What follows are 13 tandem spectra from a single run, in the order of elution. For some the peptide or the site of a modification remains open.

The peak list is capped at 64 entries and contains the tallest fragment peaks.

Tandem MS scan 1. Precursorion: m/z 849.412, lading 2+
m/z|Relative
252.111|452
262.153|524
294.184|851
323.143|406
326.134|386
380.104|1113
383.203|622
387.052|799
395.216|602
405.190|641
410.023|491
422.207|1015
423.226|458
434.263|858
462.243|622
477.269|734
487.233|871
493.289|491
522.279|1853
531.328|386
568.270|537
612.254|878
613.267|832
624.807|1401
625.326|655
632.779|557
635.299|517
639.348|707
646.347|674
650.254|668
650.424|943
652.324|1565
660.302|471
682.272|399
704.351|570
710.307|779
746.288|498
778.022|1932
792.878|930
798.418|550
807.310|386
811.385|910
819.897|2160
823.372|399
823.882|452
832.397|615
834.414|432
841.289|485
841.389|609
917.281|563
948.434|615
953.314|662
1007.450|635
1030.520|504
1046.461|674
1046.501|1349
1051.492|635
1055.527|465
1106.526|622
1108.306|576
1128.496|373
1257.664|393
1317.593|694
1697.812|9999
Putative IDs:
1. NHAVVMPDADVDSTVK - probable, 90%
Ions assigned: 1697.812 [precursor], 652.324 [b6], 1046.501 [y10], 422.207 [b4], 434.263 [y4], 405.190 [b4-NH3], 632.779 [b12^2], 635.299 [b6-NH3], 252.111 [b2], 834.414 [y8], 323.143 [b3]

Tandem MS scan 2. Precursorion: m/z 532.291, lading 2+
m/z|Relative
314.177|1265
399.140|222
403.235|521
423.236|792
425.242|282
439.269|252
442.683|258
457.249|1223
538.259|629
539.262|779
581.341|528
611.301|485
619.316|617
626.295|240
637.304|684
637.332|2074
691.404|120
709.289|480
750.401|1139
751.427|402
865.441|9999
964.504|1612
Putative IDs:
1. VVDLGGTFAGK - probable, 90%
Ions assigned: 865.441 [y9], 637.332 [y7], 964.504 [y10], 314.177 [b3], 750.401 [y8], 619.316 [y7-H2O]

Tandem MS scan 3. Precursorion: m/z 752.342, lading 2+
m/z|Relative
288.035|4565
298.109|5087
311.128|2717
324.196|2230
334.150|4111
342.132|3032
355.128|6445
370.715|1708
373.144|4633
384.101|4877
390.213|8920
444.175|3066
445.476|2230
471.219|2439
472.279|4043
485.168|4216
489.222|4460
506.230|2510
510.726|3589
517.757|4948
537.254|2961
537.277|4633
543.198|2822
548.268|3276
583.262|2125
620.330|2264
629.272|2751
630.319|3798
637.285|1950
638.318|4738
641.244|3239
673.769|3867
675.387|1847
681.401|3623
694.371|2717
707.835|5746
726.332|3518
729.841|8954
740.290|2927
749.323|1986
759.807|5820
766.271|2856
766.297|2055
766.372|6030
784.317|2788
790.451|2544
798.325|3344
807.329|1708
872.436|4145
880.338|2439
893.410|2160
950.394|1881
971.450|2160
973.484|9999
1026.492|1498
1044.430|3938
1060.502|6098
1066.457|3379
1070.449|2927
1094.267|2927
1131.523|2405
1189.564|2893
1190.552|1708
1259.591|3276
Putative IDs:
1. EDAGASTTSFFWGK - probable, 90%
Ions assigned: 973.484 [y8], 390.213 [y3], 355.128 [b4-H2O], 1060.502 [y9], 298.109 [b3-H2O], 537.277 [y4], 872.436 [y7], 630.319 [y12^2], 1259.591 [y12], 444.175 [b5]

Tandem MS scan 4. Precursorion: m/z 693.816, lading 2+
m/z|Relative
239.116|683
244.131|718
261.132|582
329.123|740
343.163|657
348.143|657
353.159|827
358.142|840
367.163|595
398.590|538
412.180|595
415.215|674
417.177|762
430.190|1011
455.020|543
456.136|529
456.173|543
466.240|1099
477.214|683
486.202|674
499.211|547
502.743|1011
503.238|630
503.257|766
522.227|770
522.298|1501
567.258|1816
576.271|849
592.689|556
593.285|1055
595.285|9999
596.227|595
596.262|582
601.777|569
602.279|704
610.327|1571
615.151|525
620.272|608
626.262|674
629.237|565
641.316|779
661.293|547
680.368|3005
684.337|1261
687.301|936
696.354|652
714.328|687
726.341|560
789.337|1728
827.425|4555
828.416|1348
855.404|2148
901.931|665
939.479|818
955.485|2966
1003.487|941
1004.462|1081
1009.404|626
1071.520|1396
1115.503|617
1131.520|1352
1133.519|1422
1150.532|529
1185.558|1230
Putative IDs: no reliable match

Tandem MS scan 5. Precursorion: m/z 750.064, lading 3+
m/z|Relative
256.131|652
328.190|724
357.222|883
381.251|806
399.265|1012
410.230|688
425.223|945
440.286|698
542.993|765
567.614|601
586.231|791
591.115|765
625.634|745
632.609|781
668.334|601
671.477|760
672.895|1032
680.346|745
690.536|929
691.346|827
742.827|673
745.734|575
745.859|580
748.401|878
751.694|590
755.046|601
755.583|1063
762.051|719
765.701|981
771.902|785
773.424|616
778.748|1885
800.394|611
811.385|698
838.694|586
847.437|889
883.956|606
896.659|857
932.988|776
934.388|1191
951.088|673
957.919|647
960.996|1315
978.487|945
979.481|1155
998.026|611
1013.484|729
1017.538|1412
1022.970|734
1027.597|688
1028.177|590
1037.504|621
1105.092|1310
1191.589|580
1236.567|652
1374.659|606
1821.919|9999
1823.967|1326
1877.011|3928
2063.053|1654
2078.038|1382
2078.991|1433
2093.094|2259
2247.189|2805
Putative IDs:
1. VDLVGAVSSVSESDKVEPGVFK - possible, 60%
Ions assigned: 1821.919 [y18], 1017.538 [y20^2], 960.996 [y19^2], 847.437 [y16^2], 328.190 [b3]

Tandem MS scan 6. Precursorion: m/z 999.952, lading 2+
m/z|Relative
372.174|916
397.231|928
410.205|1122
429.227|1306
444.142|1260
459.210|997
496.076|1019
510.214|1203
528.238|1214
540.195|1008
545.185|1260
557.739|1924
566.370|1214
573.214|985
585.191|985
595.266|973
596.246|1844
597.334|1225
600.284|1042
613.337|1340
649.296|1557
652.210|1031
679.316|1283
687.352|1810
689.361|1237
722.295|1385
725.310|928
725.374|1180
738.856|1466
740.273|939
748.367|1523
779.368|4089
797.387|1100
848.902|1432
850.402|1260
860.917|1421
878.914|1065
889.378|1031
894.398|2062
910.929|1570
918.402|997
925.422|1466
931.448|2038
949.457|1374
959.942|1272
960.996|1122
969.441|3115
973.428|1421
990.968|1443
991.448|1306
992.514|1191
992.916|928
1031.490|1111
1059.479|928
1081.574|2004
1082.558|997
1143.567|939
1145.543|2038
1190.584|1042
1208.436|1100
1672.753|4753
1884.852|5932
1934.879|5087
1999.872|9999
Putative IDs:
1. NPDDPDTVDVIM(ox)HMLDR - possible, 50%
2. NPDDPDTVDVIMHM(ox)LDR - possible, 40%
These differ only in where the modification sits.
Ions assigned for the leading candidate: 1884.852 [y16], 1672.753 [y14], 779.368 [y13^2], 894.398 [y15^2], 931.448 [y7], 1145.543 [y9], 991.448 [precursor-NH3^2], 540.195 [int. PDDPD]

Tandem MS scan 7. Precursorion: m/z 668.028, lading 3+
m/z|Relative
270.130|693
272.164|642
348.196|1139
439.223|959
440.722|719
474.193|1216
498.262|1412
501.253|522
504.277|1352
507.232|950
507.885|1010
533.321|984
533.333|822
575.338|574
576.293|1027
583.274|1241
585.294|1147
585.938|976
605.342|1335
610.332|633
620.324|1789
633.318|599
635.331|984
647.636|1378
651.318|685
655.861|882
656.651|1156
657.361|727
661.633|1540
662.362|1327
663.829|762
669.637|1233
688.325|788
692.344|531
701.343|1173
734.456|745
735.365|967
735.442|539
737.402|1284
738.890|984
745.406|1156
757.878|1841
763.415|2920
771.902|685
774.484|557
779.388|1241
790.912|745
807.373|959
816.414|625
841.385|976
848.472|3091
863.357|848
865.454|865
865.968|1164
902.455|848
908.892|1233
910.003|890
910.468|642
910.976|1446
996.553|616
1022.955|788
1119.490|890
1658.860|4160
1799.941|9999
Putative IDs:
1. LGHTVPSAPFFDTVSVTVK - probable, 90%
Ions assigned: 848.472 [y8], 763.415 [b8], 620.324 [y11^2], 504.277 [b10^2], 605.342 [b6], 662.362 [precursor-NH3^3], 745.406 [b8-H2O], 738.890 [y14-H2O^2], 735.365 [b14^2], 655.861 [y12^2], 533.333 [y5]

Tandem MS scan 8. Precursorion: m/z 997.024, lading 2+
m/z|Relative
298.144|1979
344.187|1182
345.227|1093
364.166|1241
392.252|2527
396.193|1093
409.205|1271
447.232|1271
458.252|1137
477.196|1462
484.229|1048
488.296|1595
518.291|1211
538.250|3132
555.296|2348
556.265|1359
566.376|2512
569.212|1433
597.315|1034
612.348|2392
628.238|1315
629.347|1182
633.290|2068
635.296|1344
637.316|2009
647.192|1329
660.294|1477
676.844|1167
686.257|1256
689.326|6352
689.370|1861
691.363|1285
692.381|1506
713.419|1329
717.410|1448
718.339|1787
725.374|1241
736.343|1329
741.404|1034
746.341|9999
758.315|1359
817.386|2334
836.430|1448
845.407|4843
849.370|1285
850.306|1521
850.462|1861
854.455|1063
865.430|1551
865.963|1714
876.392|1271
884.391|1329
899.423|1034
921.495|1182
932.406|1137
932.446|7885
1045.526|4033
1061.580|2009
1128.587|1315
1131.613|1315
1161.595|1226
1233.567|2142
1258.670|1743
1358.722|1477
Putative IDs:
1. VYLGSDSLLLSVGNAGGADGK - probable, 90%
Ions assigned: 746.341 [y9], 932.446 [y11], 689.326 [y8], 845.407 [y10], 1045.526 [y12], 1061.580 [b10], 865.963 [y19^2], 1358.722 [y15], 635.296 [b6]

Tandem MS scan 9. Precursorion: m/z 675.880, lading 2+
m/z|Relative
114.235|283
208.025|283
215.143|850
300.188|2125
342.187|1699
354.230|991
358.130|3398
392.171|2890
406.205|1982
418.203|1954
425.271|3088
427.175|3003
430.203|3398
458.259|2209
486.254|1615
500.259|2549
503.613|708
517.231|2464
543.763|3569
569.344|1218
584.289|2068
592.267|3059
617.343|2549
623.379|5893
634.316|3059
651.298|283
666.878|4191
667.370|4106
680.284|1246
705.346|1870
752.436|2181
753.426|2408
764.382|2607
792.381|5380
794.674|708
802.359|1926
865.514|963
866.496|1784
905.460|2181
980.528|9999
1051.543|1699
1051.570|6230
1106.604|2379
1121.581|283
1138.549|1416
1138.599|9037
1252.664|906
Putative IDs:
1. VISADLEYLISK - probable, 90%
Ions assigned: 980.528 [y8], 1138.599 [y10], 1051.570 [y9], 623.379 [y5], 666.878 [precursor-H2O^2], 667.370 [precursor-NH3^2], 617.343 [y11-H2O^2], 458.259 [a5], 300.188 [b3], 486.254 [b5], 865.514 [y7], 1121.581 [y10-NH3]

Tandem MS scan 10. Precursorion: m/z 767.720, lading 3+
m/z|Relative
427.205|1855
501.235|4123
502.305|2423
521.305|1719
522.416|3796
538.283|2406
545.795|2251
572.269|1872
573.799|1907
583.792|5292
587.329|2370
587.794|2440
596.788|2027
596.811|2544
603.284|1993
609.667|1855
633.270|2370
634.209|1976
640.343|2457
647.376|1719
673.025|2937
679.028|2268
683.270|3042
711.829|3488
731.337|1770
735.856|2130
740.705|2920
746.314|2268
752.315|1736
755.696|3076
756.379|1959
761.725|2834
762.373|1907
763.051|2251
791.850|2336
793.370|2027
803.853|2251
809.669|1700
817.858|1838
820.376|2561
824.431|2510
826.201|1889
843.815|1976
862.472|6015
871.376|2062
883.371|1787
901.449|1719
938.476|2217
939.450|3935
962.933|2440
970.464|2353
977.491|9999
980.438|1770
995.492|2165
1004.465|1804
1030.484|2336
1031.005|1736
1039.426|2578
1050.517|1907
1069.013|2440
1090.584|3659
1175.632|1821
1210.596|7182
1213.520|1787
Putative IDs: no reliable match

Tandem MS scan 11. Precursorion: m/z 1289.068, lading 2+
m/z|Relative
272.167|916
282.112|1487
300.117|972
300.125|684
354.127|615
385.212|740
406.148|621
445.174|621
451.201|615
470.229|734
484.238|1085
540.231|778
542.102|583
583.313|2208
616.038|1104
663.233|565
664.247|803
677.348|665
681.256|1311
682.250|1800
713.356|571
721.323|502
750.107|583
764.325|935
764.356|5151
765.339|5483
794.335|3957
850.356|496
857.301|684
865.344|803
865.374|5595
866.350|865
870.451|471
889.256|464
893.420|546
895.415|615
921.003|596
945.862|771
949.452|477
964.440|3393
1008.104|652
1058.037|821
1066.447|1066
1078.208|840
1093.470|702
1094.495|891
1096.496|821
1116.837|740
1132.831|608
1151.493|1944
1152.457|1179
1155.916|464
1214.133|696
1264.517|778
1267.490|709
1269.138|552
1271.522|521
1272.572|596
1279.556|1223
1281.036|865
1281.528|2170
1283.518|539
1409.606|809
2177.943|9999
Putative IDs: unassigned

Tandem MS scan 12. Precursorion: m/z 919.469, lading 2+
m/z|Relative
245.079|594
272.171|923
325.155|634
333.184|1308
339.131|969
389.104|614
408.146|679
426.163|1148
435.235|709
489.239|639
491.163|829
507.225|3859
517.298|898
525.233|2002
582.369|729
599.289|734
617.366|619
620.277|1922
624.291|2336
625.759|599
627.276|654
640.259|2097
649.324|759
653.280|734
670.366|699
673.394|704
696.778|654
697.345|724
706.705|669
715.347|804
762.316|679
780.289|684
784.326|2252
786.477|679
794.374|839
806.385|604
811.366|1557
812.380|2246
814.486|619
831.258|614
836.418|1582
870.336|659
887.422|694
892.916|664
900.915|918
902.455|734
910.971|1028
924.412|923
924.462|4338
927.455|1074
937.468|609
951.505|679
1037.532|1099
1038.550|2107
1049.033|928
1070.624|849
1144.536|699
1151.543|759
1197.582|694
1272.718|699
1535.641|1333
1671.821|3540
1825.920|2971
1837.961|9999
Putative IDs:
1. (pyro)-QEGDNIQNAVLGVIAEGK - probable, 90%
Ions assigned: 640.259 [b6], 910.971 [precursor-NH3^2], 517.298 [y5], 1070.624 [y11], 673.394 [y7], 786.477 [y8]

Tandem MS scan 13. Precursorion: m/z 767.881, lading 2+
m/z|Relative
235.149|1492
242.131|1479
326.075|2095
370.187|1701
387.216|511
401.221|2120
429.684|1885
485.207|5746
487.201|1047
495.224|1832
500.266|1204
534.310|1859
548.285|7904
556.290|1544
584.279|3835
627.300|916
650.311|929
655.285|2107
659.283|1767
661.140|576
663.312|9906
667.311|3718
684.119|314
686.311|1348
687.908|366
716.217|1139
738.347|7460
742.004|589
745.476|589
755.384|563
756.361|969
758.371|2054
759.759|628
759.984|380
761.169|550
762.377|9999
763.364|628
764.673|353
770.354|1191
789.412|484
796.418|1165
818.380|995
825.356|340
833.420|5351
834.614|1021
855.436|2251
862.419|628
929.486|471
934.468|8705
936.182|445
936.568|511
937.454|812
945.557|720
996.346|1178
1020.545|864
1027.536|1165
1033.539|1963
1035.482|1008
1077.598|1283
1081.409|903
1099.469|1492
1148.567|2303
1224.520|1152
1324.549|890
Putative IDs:
1. C(cam)LLDVTAVDFPER - confident, 99%
Ions assigned: 762.377 [y6], 663.312 [y5], 934.468 [y8], 548.285 [y4], 833.420 [y7], 1148.567 [y10], 401.221 [y3], 1033.539 [y9], 755.384 [b7-H2O]

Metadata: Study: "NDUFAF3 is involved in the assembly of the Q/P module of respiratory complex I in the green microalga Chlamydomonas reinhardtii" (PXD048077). Biological source: Chlamydomonas reinhardtii. Purified mitochondria lysed in DDM/Triton buffer; FLAG or Protein G (anti-TYKY) immunoprecipitation; eluates reduced, alkylated, trypsin digested; nanoElute 2 on Aurora C18 column, 70 min gradient, TIMS-TOF Pro 2, DDA. Protease used: trypsin. Spectra from Q Exactive.